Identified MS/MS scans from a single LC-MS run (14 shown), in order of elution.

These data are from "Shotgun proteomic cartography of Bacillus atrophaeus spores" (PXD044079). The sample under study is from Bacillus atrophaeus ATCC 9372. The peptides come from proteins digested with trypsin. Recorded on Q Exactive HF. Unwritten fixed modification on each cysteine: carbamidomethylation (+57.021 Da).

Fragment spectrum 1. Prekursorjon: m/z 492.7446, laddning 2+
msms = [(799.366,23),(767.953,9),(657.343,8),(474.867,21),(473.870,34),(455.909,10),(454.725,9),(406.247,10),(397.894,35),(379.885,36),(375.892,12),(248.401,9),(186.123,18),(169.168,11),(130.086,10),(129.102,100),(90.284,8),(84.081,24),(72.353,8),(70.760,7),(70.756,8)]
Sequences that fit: {"GKYDDMKK": "fairly confident"}
Modified residues: none
Explained intensity: 45%
Bonds covered: 2 of 7
Labelled peaks:
- 129.102: y(1)-H2O
- 84.081: immonium K-NH3
- 799.366: y(6)
- 186.123: b(2)
- 406.247: y(3)
- 130.086: y(1)-NH3

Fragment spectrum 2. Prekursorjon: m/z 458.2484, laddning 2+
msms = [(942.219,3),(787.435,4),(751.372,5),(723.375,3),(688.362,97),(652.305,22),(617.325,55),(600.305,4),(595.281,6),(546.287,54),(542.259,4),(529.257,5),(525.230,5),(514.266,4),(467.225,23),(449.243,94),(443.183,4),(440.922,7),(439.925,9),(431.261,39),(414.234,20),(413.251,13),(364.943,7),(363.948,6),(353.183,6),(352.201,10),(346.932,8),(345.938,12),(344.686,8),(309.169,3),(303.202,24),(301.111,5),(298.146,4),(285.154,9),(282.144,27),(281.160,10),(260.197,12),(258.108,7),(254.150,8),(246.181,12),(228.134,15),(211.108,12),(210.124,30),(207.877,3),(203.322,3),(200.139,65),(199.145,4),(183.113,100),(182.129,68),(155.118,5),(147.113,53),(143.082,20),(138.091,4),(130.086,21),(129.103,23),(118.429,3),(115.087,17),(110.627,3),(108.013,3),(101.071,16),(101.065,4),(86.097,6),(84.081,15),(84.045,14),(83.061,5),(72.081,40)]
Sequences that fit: {"QVAADQGVK": "confident"}
Modified residues: none
Explained intensity: 75%
Bonds covered: 8 of 8
Labelled peaks:
- 688.362: y(7)
- 449.243: precursor-H2O^2
- 200.139: a(2)
- 617.325: y(6)
- 546.287: y(5)
- 147.113: y(1)
- 72.081: immonium V
- 431.261: y(4)
- 210.124: b(2)-H2O
- 282.144: b(3)-NH3
- 303.202: y(3)
- 129.103: y(1)-H2O
- 467.225: b(5)-H2O
- 652.305: b(7)-H2O
- 130.086: y(1)-NH3
- 143.082: AA internal
- 414.234: y(4)-NH3
- 115.087: AA-CO internal
- 101.071: a(1)
- 84.081: immonium K-NH3
- 228.134: b(2)
- 84.045: immonium Q-NH3
- 413.251: y(4)-H2O
- 211.108: b(2)-NH3
- 246.181: y(2)
- 352.201: b(4)-H2O
- 281.160: b(3)-H2O
- 285.154: QGV internal
- 344.686: y(7)^2
- 258.108: AAD internal
- 595.281: b(6)-H2O
- 353.183: b(4)-NH3
- 751.372: b(8)-H2O
- 301.111: DQG internal
- 529.257: y(5)-NH3
- 787.435: y(8)
- 600.305: y(6)-NH3
- 309.169: y(6)^2

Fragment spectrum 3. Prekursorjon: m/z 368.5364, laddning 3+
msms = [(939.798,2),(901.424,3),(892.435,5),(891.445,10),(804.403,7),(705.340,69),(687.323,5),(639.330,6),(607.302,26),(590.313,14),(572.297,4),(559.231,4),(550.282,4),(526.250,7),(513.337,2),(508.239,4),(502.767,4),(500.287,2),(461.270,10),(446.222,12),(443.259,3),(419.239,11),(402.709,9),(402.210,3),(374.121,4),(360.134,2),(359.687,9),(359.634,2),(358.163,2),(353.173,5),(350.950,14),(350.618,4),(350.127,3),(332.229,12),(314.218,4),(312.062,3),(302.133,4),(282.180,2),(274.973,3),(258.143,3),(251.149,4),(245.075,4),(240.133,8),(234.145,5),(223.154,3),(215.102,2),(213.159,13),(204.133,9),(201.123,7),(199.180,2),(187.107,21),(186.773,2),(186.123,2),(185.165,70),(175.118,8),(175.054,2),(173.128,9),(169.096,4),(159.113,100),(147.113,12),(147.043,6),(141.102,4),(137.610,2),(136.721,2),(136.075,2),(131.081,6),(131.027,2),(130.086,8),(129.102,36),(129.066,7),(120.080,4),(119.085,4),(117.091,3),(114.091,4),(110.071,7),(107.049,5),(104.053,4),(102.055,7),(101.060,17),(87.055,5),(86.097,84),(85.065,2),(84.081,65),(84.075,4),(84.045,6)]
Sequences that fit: {"VLSVDEEKGK": "confident"}
Modified residues: none
Explained intensity: 61%
Bonds covered: 9 of 9
Labelled peaks:
- 86.097: immonium L/I
- 185.165: a(2)
- 705.340: y(6)
- 84.081: immonium K-NH3
- 129.102: y(1)-H2O
- 187.107: y(2)-NH3
- 590.313: y(5)
- 213.159: b(2)
- 147.113: y(1)
- 446.222: y(8)^2
- 332.229: y(3)
- 891.445: y(8)
- 461.270: y(4)
- 402.709: y(7)^2
- 204.133: y(2)
- 173.128: LS-CO internal
- 240.133: EK-H2O internal
- 130.086: y(1)-NH3
- 804.403: y(7)
- 102.055: immonium E
- 201.123: LS internal
- 84.045: immonium E-H2O
- 353.173: y(6)^2
- 687.323: y(6)-H2O
- 374.121: DEE internal
- 572.297: y(5)-H2O
- 245.075: DE internal
- 302.133: SVD internal
- 314.218: y(3)-H2O
- 502.767: y(9)^2
- 443.259: y(4)-H2O
- 258.143: EK internal
- 215.102: VD internal
- 186.123: y(2)-H2O
- 282.180: b(3)-H2O

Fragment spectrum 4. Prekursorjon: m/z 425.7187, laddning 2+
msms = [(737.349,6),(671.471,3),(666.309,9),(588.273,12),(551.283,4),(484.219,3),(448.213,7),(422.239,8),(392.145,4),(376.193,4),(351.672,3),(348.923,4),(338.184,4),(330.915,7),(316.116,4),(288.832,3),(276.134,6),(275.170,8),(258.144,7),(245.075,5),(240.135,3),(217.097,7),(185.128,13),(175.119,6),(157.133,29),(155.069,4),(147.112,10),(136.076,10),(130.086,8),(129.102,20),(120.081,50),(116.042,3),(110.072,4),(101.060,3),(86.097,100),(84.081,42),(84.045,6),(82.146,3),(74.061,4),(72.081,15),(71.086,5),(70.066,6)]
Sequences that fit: {"LADEFQK": "confident"}
Modified residues: none
Explained intensity: 73%
Bonds covered: 6 of 6
Labelled peaks:
- 86.097: immonium L/I
- 120.081: immonium F
- 84.081: immonium K-NH3
- 157.133: a(2)
- 129.102: y(1)-H2O
- 185.128: b(2)
- 147.112: y(1)
- 666.309: y(5)
- 422.239: y(3)
- 130.086: y(1)-NH3
- 275.170: y(2)
- 258.144: y(2)-NH3
- 84.045: immonium E-H2O
- 737.349: y(6)
- 276.134: FQ internal
- 245.075: DE internal
- 551.283: y(4)
- 316.116: ADE internal
- 392.145: DEF internal

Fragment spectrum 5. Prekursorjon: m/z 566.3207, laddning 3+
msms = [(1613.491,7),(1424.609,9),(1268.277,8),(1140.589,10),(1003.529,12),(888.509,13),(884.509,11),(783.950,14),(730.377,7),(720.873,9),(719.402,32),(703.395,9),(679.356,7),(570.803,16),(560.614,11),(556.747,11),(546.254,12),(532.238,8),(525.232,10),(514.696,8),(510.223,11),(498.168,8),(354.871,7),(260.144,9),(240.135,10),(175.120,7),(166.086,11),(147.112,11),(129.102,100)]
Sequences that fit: {"MKAIIHDGKSGIEGLK": "fairly confident"}
Modified residues: none
Explained intensity: 54%
Bonds covered: 6 of 15
Labelled peaks:
- 129.102: y(1)-H2O
- 719.402: y(14)^2
- 570.803: y(11)^2
- 888.509: y(9)
- 1003.529: y(10)
- 147.112: y(1)
- 1140.589: y(11)
- 703.395: y(7)
- 260.144: b(2)

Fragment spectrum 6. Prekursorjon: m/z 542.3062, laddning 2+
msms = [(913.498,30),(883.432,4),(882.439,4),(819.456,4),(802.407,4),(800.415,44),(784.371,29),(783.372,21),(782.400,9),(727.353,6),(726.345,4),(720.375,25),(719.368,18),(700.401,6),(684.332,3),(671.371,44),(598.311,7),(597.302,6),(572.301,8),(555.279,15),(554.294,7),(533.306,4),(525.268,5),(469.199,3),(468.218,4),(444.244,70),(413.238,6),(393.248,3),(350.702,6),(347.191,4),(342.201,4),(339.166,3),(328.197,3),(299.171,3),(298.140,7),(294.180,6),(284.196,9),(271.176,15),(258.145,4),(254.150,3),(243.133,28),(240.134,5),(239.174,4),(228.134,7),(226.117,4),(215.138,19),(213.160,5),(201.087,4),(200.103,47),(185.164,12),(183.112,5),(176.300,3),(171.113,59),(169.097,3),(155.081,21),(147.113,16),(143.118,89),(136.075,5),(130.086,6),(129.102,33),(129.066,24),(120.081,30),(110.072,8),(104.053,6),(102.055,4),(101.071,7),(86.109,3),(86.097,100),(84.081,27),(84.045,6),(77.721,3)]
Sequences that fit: {"AVIEVQPAEK": "confident"}
Modified residues: none
Explained intensity: 66%
Bonds covered: 7 of 9
Labelled peaks:
- 86.097: immonium L/I
- 143.118: a(2)
- 444.244: y(4)
- 171.113: b(2)
- 800.415: y(7)
- 671.371: y(6)
- 129.102: y(1)-H2O
- 913.498: y(8)
- 243.133: IE internal
- 84.081: immonium K-NH3
- 215.138: IE-CO internal
- 147.113: y(1)
- 555.279: y(5)-NH3
- 185.164: VI-CO internal
- 782.400: y(7)-H2O
- 284.196: b(3)
- 572.301: y(5)
- 101.071: immonium Q
- 228.134: VQ internal
- 298.140: PAE internal
- 554.294: y(5)-H2O
- 130.086: y(1)-NH3
- 413.238: b(4)
- 84.045: immonium E-H2O
- 213.160: VI internal
- 347.191: y(3)
- 342.201: VIE internal
- 226.117: QP internal
- 258.145: y(2)-H2O
- 102.055: immonium E
- 201.087: AE internal
- 169.097: PA internal

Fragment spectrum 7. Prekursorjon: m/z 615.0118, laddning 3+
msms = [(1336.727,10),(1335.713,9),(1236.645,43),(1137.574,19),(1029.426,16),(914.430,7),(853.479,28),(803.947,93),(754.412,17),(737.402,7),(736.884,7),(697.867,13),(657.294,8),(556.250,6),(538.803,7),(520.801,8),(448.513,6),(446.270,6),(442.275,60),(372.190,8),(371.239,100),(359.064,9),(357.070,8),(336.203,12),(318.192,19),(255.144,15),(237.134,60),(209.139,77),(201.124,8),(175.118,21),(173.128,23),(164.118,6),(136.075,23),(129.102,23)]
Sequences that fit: {"HVVITAGPTREPVDPVR": "fairly confident"}
Modified residues: none
Explained intensity: 56%
Bonds covered: 6 of 16
Labelled peaks:
- 371.239: y(3)
- 803.947: y(15)^2
- 209.139: a(2)
- 237.134: b(2)
- 853.479: y(16)^2
- 175.118: y(1)
- 318.192: b(3)-H2O
- 754.412: y(14)^2
- 697.867: y(13)^2
- 336.203: b(3)

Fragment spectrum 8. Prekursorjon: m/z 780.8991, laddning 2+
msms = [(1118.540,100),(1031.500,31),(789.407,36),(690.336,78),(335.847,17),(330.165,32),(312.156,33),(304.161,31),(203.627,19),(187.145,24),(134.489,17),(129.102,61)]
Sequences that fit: {"LDTISNQVAVTDER": "fairly confident"}
Modified residues: none
Explained intensity: 71%
Bonds covered: 6 of 13
Labelled peaks:
- 1118.540: y(10)
- 690.336: y(6)
- 789.407: y(7)
- 312.156: b(3)-H2O
- 330.165: b(3)
- 304.161: y(2)
- 1031.500: y(9)

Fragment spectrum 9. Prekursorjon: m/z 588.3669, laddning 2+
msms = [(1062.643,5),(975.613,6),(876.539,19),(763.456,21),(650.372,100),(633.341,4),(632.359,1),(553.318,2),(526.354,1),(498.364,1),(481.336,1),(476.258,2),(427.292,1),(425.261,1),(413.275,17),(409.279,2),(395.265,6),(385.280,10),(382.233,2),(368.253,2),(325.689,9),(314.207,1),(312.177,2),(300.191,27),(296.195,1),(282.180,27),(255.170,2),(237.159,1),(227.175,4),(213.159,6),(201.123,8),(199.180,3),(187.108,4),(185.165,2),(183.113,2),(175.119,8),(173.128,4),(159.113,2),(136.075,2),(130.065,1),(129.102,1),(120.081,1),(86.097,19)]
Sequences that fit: {"ISVLIPQLHR": "confident"}
Modified residues: none
Explained intensity: 94%
Bonds covered: 9 of 9
Labelled peaks:
- 650.372: y(5)
- 300.191: b(3)
- 282.180: b(3)-H2O
- 763.456: y(6)
- 86.097: immonium L/I
- 876.539: y(7)
- 413.275: b(4)
- 385.280: a(4)
- 325.689: y(5)^2
- 175.119: y(1)
- 201.123: b(2)
- 395.265: b(4)-H2O
- 213.159: VL internal
- 975.613: y(8)
- 1062.643: y(9)
- 173.128: a(2)
- 633.341: y(5)-NH3
- 187.108: SV internal
- 227.175: LI internal
- 199.180: LI-CO internal
- 185.165: VL-CO internal
- 382.233: y(6)^2
- 183.113: b(2)-H2O
- 553.318: y(4)
- 159.113: SV-CO internal
- 312.177: y(2)
- 476.258: PQLH internal
- 425.261: y(3)
- 498.364: a(5)
- 526.354: b(5)

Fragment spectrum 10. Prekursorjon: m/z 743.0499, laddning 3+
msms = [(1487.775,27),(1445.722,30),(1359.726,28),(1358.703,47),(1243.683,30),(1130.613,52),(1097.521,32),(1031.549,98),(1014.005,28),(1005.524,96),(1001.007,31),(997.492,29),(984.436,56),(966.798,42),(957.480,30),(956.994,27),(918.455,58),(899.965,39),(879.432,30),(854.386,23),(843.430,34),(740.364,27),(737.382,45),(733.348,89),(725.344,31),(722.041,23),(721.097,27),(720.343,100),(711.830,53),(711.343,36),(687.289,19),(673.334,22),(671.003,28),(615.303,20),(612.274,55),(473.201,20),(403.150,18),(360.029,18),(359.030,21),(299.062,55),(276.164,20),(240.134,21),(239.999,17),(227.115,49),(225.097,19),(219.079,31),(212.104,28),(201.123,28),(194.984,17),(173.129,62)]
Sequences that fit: {"TVFIRDGELVLDEKGDVNHA": "fairly confident"}
Modified residues: none
Explained intensity: 40%
Bonds covered: 8 of 19
Labelled peaks:
- 1031.549: b(9)
- 173.129: a(2)
- 918.455: b(8)
- 984.436: y(9)
- 612.274: y(6)
- 1130.613: b(10)
- 227.115: y(2)
- 737.382: precursor-NH3^3
- 711.343: y(13)-NH3^2
- 1097.521: y(10)
- 1001.007: b(18)^2
- 1243.683: b(11)
- 1014.005: y(18)^2
- 201.123: b(2)
- 212.104: y(4)-NH3^2
- 1487.775: b(13)
- 740.364: y(7)

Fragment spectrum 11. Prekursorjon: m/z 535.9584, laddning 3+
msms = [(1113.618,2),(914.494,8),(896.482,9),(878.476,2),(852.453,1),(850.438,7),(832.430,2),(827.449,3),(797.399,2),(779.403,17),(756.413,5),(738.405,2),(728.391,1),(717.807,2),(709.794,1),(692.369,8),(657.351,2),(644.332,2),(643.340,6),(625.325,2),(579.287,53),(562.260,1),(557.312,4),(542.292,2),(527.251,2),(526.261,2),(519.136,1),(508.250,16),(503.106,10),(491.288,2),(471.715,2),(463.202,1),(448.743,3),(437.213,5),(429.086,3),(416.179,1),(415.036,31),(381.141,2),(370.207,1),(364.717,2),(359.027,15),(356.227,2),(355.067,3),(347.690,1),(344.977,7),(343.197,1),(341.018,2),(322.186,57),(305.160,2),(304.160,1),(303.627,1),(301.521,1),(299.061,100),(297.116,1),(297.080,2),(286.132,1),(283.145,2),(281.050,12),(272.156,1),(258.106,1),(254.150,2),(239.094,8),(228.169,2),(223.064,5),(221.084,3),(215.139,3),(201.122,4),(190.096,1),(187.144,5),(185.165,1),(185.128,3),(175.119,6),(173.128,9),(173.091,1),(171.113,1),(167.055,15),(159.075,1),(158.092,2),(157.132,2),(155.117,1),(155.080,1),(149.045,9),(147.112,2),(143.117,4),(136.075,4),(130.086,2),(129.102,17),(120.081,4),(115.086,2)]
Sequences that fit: {"VKQGETLASIAADFR": "confident"}
Modified residues: none
Explained intensity: 39%
Bonds covered: 12 of 14
Labelled peaks:
- 322.186: y(2)
- 579.287: y(5)
- 779.403: y(7)
- 508.250: y(4)
- 896.482: b(9)-H2O
- 692.369: y(6)
- 914.494: b(9)
- 850.438: y(8)
- 175.119: y(1)
- 643.340: b(6)
- 437.213: y(3)
- 120.081: immonium F
- 448.743: b(9)-H2O^2
- 158.092: y(1)-NH3
- 228.169: b(2)
- 305.160: y(2)-NH3
- 738.405: b(7)-H2O
- 832.430: y(8)-H2O
- 542.292: b(5)
- 625.325: b(6)-H2O
- 356.227: b(3)
- 343.197: ASIA internal
- 562.260: y(5)-NH3
- 258.106: AAD internal
- 416.179: QGET internal

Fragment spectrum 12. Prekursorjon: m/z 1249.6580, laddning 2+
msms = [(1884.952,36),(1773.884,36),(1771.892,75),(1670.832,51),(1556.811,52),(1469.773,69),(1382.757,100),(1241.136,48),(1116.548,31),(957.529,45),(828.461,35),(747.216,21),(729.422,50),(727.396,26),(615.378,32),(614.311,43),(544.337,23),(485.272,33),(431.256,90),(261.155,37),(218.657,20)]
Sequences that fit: {"NKELEITNSSPTNIEVNALGINK": "confident"}
Modified residues: none
Explained intensity: 88%
Bonds covered: 14 of 22
Labelled peaks:
- 1382.757: y(13)
- 431.256: y(4)
- 1771.892: y(17)
- 1469.773: y(14)
- 1556.811: y(15)
- 1670.832: b(15)
- 729.422: y(7)
- 1241.136: precursor-NH3^2
- 957.529: y(9)
- 614.311: b(5)
- 261.155: y(2)
- 828.461: b(7)
- 485.272: b(4)
- 615.378: y(6)
- 1116.548: b(10)
- 727.396: b(6)
- 544.337: y(5)

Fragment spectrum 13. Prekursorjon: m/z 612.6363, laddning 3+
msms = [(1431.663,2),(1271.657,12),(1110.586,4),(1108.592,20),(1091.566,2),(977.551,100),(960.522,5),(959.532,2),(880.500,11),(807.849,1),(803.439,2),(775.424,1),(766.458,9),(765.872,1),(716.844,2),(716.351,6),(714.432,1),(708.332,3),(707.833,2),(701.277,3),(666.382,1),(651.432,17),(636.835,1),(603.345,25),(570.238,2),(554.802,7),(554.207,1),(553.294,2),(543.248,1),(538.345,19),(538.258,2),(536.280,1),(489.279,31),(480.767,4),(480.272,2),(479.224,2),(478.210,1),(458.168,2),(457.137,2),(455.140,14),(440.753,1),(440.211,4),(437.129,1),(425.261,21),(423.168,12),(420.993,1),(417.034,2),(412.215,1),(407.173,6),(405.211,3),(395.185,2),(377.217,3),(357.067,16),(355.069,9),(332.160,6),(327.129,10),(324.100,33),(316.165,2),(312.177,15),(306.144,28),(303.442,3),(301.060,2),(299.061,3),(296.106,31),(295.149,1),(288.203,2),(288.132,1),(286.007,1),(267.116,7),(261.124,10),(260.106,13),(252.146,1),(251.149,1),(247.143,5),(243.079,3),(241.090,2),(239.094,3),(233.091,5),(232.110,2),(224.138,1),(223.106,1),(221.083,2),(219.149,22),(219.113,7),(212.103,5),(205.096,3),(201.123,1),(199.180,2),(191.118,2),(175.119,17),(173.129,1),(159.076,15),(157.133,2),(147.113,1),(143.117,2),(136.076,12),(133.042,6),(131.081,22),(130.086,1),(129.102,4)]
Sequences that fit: {"SAFVCYMPNDLLIHR": "confident"}
Modified residues: only the fixed ones
Explained intensity: 78%
Bonds covered: 13 of 14
Labelled peaks:
- 977.551: y(8)
- 324.100: CY internal
- 296.106: CY-CO internal
- 489.279: y(8)^2
- 306.144: b(3)
- 219.149: FV-CO internal
- 131.081: a(2)
- 425.261: y(3)
- 1108.592: y(9)
- 538.345: y(4)
- 175.119: y(1)
- 651.432: y(5)
- 312.177: y(2)
- 159.076: b(2)
- 455.140: CYM internal
- 260.106: VC internal
- 136.076: immonium Y
- 423.168: VCY internal
- 1271.657: y(10)
- 880.500: y(7)
- 327.129: PND internal
- 766.458: y(6)
- 219.113: AF internal
- 554.802: y(9)^2
- 133.042: immonium C(cam)
- 407.173: FVC internal
- 716.351: y(11)^2
- 247.143: FV internal
- 960.522: y(8)-NH3
- 212.103: PN internal
- 440.211: PNDL internal
- 480.767: y(8)-NH3^2
- 405.211: b(4)
- 708.332: y(11)-NH3^2 M+1
- 377.217: a(4)
- 232.110: VC-CO internal
- 480.272: y(8)-H2O^2
- 707.833: y(11)-NH3^2
- 191.118: AF-CO internal
- 553.294: PNDLL internal
- 570.238: FVCY internal
- 959.532: y(8)-H2O
- 458.168: MPND internal
- 1091.566: y(9)-NH3
- 295.149: y(2)-NH3
- 440.753: y(7)^2
- 666.382: PNDLLI internal
- 251.149: IH internal
- 478.210: AFVC internal
- 554.207: VCYM internal
- 288.132: b(3)-H2O

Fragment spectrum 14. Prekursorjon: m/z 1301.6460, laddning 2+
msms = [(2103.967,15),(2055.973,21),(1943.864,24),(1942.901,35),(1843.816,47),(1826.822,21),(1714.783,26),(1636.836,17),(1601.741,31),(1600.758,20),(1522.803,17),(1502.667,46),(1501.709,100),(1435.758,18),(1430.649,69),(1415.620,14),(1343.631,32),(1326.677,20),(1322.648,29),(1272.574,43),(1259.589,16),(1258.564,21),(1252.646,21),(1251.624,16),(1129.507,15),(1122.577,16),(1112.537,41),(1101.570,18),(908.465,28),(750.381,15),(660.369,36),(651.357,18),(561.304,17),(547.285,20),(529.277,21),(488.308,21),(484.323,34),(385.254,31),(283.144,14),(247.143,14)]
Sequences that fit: {"FVAASALVENVASACGFEQYEVLK": "fairly confident"}
Modified residues: only the fixed ones
Explained intensity: 59%
Bonds covered: 14 of 23
Labelled peaks:
- 1501.709: y(13)
- 1430.649: y(12)
- 1843.816: y(16)
- 1272.574: y(10)
- 1112.537: y(9)
- 660.369: b(7)
- 1942.901: y(17)
- 1343.631: y(11)
- 908.465: y(7)
- 1714.783: y(15)
- 2055.973: y(18)
- 1826.822: y(16)-NH3
- 529.277: b(6)-H2O
- 488.308: y(4)
- 547.285: b(6)
- 1600.758: y(14)
- 651.357: y(5)
- 1101.570: b(11)
- 247.143: b(2)